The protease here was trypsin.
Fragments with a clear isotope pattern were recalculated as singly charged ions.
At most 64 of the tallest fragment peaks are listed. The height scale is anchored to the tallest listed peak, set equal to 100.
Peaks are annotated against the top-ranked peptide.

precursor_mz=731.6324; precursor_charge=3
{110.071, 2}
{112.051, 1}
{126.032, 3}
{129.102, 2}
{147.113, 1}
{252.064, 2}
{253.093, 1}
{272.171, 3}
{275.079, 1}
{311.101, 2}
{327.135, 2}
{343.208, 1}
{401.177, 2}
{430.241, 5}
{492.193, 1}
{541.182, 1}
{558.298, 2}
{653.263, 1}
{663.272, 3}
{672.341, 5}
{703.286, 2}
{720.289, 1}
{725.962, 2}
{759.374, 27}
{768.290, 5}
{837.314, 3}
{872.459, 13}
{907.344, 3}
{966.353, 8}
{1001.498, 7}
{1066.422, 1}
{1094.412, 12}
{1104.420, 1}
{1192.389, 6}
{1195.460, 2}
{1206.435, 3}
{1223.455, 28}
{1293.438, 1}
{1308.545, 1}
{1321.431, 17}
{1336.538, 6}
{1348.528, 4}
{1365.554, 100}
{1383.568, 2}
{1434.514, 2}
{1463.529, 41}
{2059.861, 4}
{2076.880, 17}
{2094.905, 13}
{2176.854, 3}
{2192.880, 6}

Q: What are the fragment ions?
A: b10-H3PO4 (1223.455), y7 (759.374), b10 (1321.431), y8 (872.459), b9-H3PO4 (1094.412), b8-H3PO4 (966.353), y9 (1001.498), precursor (2192.880), b9 (1192.389), b11-H3PO4 (1336.538), y6 (672.341), b6 (768.290), y4 (430.241), y2 (272.171), b7-H3PO4 (837.314), y5 (558.298), b5^2 (327.135), precursor-NH3^3 (725.962), b11 (1434.514), imm. H (110.071), int. DRE (401.177), y3 (343.208), b2 (253.093), a10 (1293.438), b5 (653.263)

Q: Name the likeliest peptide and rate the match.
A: HDREDDS(+79.97)EQEISNQSAPR
ID confidence: very high, 99%

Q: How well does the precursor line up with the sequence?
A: The m/z calculates to 731.6329, so the error is -0.6 ppm.